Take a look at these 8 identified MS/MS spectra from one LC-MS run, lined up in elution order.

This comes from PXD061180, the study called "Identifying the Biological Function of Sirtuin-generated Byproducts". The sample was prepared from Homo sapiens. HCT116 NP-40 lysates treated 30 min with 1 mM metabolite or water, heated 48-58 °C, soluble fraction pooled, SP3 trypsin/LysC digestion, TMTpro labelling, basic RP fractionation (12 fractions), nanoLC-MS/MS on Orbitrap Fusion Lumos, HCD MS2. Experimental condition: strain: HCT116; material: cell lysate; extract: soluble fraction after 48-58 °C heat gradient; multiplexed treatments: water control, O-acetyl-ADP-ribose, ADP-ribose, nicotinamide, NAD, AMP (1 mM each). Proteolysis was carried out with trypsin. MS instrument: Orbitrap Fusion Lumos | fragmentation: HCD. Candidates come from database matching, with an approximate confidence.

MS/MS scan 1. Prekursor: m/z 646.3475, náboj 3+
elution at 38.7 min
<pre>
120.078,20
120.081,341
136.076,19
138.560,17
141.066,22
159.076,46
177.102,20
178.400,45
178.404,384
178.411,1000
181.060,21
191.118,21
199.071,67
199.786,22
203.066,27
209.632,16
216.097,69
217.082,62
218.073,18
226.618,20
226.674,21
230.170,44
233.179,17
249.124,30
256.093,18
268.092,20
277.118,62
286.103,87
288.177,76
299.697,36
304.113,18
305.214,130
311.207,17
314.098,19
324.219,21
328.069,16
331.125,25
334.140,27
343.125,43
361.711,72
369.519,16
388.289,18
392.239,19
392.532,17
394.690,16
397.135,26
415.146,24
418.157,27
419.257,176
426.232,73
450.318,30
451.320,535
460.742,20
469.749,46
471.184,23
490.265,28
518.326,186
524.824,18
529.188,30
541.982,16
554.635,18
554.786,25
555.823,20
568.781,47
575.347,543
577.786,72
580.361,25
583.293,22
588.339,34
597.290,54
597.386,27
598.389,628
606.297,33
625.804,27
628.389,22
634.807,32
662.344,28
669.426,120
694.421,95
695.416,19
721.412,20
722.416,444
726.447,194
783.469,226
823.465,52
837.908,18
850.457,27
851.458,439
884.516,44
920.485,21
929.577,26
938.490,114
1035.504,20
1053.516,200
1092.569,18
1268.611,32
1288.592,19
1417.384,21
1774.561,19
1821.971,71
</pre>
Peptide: (tmtpro)-NVGFESDTGGAFK(tmtpro)
Confidence in the match: confident, 99%
Modifications: a TMTpro tag on the N-terminus and a TMTpro tag on K13
Explained intensity: 62%
Measured neutral mass: 1936.021 Da
Identified fragments: immonium F = 120.081, internal-TG-H2O = 141.066, internal-TG = 159.076, internal-ES-H2O = 199.071, internal-SD = 203.066, internal-TGG = 216.097, internal-ES = 217.082, internal-FE-CO = 249.124, internal-FE = 277.118, internal-SDT-H2O = 286.103, y(2)^2+ = 299.697, internal-SDT = 304.113, tag ion = 305.214, internal-DTGG = 331.125, internal-GFE = 334.140, y(5)^2+ = 392.239, b(1) = 419.257, y(1) = 451.320, b(2) = 518.326, b(3) = 575.347, y(2) = 598.389, y(3) = 669.426, a(4) = 694.421, b(4) = 722.416, y(4) = 726.447, y(5) = 783.469, a(5) = 823.465, b(5) = 851.458, y(6) = 884.516, b(6)-H2O = 920.485, b(6) = 938.490, b(7)-H2O = 1035.504, b(7) = 1053.516, b(10) = 1268.611

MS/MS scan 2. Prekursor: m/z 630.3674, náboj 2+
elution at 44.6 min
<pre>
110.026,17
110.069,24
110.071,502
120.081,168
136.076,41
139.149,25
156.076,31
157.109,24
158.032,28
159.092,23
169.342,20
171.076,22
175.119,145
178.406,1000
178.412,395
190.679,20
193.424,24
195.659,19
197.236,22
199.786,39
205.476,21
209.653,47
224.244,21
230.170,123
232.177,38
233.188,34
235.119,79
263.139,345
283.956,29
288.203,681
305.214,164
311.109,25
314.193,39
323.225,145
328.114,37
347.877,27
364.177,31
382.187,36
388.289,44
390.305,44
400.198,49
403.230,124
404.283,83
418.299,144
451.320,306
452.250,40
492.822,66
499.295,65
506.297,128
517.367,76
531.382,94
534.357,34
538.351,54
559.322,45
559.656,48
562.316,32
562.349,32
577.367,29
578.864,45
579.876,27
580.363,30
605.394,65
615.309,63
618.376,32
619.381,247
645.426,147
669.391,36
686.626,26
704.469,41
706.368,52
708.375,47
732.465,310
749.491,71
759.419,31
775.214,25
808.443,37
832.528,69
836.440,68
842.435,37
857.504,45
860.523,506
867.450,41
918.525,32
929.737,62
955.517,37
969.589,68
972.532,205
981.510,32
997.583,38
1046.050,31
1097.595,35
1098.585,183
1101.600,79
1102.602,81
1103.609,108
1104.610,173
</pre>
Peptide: (tmtpro)-LLNPDDLR
Confidence in the match: probable, 95%
Modifications: a TMTpro tag on the N-terminus
Explained intensity: 21%
Measured neutral mass: 1258.720 Da
Identified fragments: y(1)-H2O = 157.109, y(1) = 175.119, y(2) = 288.203, tag ion = 305.214, a(1) = 390.305, y(3) = 403.230, b(1) = 418.299, b(2) = 531.382, y(5) = 615.309, b(3) = 645.426, y(7) = 842.435, b(5) = 857.504, b(6) = 972.532

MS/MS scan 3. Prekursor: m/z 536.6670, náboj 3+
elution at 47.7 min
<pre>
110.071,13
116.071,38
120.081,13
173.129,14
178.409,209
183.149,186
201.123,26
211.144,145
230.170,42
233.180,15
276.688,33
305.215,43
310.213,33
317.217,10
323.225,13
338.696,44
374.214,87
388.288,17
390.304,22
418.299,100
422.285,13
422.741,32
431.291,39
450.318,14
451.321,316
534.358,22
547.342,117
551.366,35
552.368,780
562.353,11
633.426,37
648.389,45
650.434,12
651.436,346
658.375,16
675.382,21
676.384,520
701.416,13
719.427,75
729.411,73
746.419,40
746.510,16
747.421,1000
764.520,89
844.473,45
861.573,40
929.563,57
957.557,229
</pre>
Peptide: (tmtpro)-LEEAPLVTK(tmtpro)
Confidence in the match: confident, 99%
Modifications: a TMTpro tag on the N-terminus and a TMTpro tag on K9
Explained intensity: 87%
Measured neutral mass: 1606.979 Da
Identified fragments: internal-VT-CO = 173.129, internal-PL-CO = 183.149, internal-VT = 201.123, internal-PL = 211.144, y(2)^2+ = 276.688, tag ion = 305.215, internal-PLV = 310.213, y(3)-H2O^2+ = 317.217, a(1) = 390.304, b(1) = 418.299, y(5)-H2O^2+ = 422.285, y(5)^2+ = 431.291, y(1) = 451.321, y(2)-H2O = 534.358, b(2) = 547.342, y(2) = 552.368, y(3)-H2O = 633.426, a(3) = 648.389, y(3) = 651.436, b(3)-H2O = 658.375, b(3) = 676.384, a(4) = 719.427, b(4)-H2O = 729.411, y(4)-H2O = 746.510, b(4) = 747.421, y(4) = 764.520, b(5) = 844.473, y(5) = 861.573, a(6) = 929.563, b(6) = 957.557

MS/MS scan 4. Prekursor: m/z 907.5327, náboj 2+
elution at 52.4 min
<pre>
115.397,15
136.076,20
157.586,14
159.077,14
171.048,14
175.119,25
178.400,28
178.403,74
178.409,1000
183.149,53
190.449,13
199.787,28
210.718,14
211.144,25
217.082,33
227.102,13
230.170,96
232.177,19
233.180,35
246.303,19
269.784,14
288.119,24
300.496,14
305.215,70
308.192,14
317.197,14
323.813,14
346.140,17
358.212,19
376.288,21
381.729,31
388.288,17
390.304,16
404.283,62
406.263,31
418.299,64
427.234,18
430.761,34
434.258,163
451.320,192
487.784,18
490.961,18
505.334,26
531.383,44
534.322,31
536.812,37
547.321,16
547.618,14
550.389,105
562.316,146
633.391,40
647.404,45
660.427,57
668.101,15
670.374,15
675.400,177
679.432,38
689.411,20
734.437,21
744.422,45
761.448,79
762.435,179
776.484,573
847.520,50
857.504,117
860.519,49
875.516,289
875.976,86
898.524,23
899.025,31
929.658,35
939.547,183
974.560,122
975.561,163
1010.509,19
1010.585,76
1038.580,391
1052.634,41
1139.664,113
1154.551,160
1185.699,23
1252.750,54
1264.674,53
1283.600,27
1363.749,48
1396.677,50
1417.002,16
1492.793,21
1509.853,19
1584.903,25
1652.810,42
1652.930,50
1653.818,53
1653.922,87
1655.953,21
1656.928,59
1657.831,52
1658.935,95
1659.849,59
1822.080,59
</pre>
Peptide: (tmtpro)-EQISLYPEVK(tmtpro)
Confidence in the match: confident, 99%
Modifications: a TMTpro tag on the N-terminus and a TMTpro tag on K10
Explained intensity: 47%
Measured neutral mass: 1813.051 Da
Identified fragments: immonium Y = 136.076, internal-PE = 227.102, tag ion = 305.215, a(1) = 406.263, b(1) = 434.258, y(1) = 451.320, a(2) = 534.322, y(2) = 550.389, b(2) = 562.316, a(3) = 647.404, b(3) = 675.400, y(3) = 679.432, a(4) = 734.437, b(4)-H2O = 744.422, b(4) = 762.435, y(4) = 776.484, a(5) = 847.520, b(5)-H2O = 857.504, b(5) = 875.516, p-H2O^2+ = 898.524, p-NH3^2+ = 899.025, y(5) = 939.547, a(6) = 1010.585, b(6) = 1038.580, y(6) = 1052.634, y(7) = 1139.664, y(8) = 1252.750, b(8) = 1264.674, b(9) = 1363.749

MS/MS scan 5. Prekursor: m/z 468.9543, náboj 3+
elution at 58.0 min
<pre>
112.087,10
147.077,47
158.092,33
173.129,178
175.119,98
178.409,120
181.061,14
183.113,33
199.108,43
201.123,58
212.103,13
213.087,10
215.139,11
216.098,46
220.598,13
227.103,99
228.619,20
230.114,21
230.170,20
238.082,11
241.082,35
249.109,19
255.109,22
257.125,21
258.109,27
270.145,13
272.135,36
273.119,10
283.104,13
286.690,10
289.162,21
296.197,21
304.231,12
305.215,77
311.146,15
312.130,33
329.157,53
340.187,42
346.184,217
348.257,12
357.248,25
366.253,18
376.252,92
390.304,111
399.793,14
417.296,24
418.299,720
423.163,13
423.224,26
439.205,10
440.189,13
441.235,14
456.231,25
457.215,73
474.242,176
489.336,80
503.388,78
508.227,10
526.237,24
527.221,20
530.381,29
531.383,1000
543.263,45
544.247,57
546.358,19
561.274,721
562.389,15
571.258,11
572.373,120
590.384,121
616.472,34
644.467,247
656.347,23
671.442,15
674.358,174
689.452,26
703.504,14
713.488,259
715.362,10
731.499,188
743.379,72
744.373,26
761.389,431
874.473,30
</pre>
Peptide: (tmtpro)-LLISLSQGNR
Confidence in the match: confident, 99%
Modifications: a TMTpro tag on the N-terminus
Explained intensity: 78%
Measured neutral mass: 1403.841 Da
Identified fragments: immonium R-NH3 = 112.087, y(1)-NH3 = 158.092, internal-IS-CO = 173.129, y(1) = 175.119, internal-IS-H2O = 183.113, internal-IS = 201.123, internal-SQ = 216.098, internal-SQG-H2O = 255.109, y(2)-NH3 = 272.135, internal-SQG = 273.119, y(2) = 289.162, tag ion = 305.215, y(3)-NH3 = 329.157, y(3) = 346.184, a(1) = 390.304, b(1) = 418.299, y(4)-H2O = 456.231, y(4)-NH3 = 457.215, y(4) = 474.242, a(2) = 503.388, b(2) = 531.383, y(5)-H2O = 543.263, y(5)-NH3 = 544.247, y(5) = 561.274, a(3) = 616.472, b(3) = 644.467, y(6)-H2O = 656.347, y(6) = 674.358, a(4) = 703.504, b(4)-H2O = 713.488, b(4) = 731.499, y(7)-H2O = 743.379, y(7) = 761.389, y(8) = 874.473

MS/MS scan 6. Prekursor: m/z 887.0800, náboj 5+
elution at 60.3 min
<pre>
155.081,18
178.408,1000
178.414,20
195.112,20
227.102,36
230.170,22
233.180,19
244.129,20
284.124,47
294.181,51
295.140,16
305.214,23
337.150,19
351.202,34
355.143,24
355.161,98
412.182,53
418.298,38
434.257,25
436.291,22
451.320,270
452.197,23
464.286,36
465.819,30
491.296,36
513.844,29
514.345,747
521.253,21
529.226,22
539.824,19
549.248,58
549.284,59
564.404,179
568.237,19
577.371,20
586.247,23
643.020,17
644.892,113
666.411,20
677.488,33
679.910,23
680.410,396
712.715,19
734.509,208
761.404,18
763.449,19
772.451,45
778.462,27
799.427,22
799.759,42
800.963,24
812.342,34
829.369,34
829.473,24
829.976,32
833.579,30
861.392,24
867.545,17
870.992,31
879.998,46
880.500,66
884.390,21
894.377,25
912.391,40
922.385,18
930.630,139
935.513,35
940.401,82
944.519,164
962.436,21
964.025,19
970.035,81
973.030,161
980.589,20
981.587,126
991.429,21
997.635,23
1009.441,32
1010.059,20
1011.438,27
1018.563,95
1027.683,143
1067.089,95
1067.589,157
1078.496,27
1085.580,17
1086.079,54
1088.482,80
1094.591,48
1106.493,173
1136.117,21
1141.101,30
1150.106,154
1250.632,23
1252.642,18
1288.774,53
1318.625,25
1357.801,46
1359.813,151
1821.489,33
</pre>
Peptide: (tmtpro)-EDK(tmtpro)PPLAPSGGTEGPEQPPPPC(cam)PSQTGSPPVGLIK(tmtpro)
Confidence in the match: confident, 99%
Modifications: a TMTpro tag on the N-terminus, a TMTpro tag on K3, carbamidomethylation on C22 and a TMTpro tag on K35
Explained intensity: 66%
Measured neutral mass: 4430.364 Da
Identified fragments: internal-GP = 155.081, internal-PP = 195.112, internal-PE = 227.102, internal-EGP = 284.124, internal-PPV = 294.181, tag ion = 305.214, internal-PEQ-H2O = 337.150, internal-PPVG = 351.202, internal-PPC(cam) = 355.143, internal-PEQ = 355.161, internal-GPEQ = 412.182, b(1) = 434.257, y(1) = 451.320, internal-PPPC(cam) = 452.197, internal-PPVGL = 464.286, y(6)^2+ = 465.819, b(3)^2+ = 491.296, y(7)^2+ = 514.345, internal-PSGGTE = 529.226, b(4)^2+ = 539.824, internal-PPPPC(cam) = 549.248, b(2) = 549.284, y(2) = 564.404, y(9)-H2O^2+ = 577.371, b(6)^2+ = 644.892, y(3) = 677.488, b(7)^2+ = 680.410, y(4) = 734.509, b(9)-H2O^2+ = 763.449, b(9)^2+ = 772.451, b(10)^2+ = 800.963, b(11)^2+ = 829.473, b(11)^2+ iso1 = 829.976, y(5) = 833.579, b(12)-H2O^2+ = 870.992, b(12)^2+ = 879.998, b(12)^2+ iso1 = 880.500, y(6) = 930.630, b(13)-H2O^2+ = 935.513, b(13)^2+ = 944.519, b(14)-H2O^2+ = 964.025, y(16)^2+ = 970.035, b(14)^2+ = 973.030, b(3) = 981.587, y(17)^2+ = 1018.563, y(7) = 1027.683, y(18)^2+ = 1067.089, y(18)^2+ iso1 = 1067.589, b(16)^2+ = 1086.079, b(17)-H2O^2+ = 1141.101, b(17)^2+ = 1150.106, b(6) = 1288.774, b(7) = 1359.813

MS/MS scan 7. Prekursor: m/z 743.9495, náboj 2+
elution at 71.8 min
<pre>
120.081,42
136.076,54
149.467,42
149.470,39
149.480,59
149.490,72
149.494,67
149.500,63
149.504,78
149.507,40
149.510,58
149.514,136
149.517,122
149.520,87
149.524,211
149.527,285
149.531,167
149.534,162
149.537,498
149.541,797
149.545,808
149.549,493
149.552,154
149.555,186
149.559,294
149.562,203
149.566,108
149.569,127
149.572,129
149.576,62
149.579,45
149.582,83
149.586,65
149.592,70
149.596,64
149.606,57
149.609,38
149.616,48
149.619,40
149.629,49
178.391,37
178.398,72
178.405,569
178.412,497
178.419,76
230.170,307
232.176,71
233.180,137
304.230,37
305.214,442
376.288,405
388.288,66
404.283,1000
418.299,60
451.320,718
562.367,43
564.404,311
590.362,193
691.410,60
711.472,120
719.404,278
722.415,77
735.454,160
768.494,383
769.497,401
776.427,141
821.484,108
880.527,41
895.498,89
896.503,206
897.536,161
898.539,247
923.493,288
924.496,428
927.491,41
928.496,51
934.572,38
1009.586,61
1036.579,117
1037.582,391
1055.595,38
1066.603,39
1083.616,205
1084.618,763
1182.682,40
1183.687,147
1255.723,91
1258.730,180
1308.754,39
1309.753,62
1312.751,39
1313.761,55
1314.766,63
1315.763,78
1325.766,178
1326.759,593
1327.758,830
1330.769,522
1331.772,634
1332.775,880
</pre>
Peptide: (tmtpro)-VWEGFIK(tmtpro)
Confidence in the match: confident, 99%
Modifications: a TMTpro tag on the N-terminus and a TMTpro tag on K7
Explained intensity: 24%
Measured neutral mass: 1485.884 Da
Identified fragments: immonium F = 120.081, tag ion = 305.214, a(1) = 376.288, b(1) = 404.283, y(1) = 451.320, a(2) = 562.367, y(2) = 564.404, b(2) = 590.362, a(3) = 691.410, y(3) = 711.472, b(3) = 719.404, y(4) = 768.494, b(4) = 776.427, a(5) = 895.498, y(5) = 897.536, b(5) = 923.493, b(6) = 1036.579, y(6) = 1083.616

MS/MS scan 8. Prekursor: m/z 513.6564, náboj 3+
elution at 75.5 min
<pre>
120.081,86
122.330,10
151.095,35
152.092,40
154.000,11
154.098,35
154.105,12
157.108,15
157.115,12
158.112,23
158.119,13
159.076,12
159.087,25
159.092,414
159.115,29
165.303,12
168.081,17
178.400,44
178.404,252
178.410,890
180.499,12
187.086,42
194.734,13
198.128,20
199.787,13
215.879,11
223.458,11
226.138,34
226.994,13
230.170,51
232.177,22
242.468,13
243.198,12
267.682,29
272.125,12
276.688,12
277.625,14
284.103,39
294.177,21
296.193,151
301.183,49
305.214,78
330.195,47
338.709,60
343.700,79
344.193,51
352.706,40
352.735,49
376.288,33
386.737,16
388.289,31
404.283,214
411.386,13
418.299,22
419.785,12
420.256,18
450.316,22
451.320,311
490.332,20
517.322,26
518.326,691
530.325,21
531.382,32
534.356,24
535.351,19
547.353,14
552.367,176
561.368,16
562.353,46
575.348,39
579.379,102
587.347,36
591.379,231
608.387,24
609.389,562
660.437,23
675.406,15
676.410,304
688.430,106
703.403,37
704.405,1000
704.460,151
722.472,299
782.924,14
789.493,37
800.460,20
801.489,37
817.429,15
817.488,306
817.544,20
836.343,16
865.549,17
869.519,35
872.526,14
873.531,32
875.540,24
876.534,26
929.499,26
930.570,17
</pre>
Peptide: (tmtpro)-VNWLLGTK(tmtpro)
Confidence in the match: confident, 99%
Modifications: a TMTpro tag on the N-terminus and a TMTpro tag on K8
Explained intensity: 62%
Measured neutral mass: 1537.947 Da
Identified fragments: internal-GT = 159.076, immonium W = 159.092, y(2)-H2O^2+ = 267.682, y(2)^2+ = 276.688, y(3)-H2O^2+ = 296.193, tag ion = 305.214, y(4)-H2O^2+ = 352.735, a(1) = 376.288, b(1) = 404.283, y(1) = 451.320, a(2) = 490.332, b(2) = 518.326, y(2)-H2O = 534.356, y(2) = 552.367, y(3)-H2O = 591.379, y(3) = 609.389, a(3) = 676.410, b(3) = 704.405, y(4)-H2O = 704.460, y(4) = 722.472, a(4) = 789.493, b(4)-NH3 = 800.460, b(4) = 817.488, y(5)-H2O = 817.544, b(5) = 930.570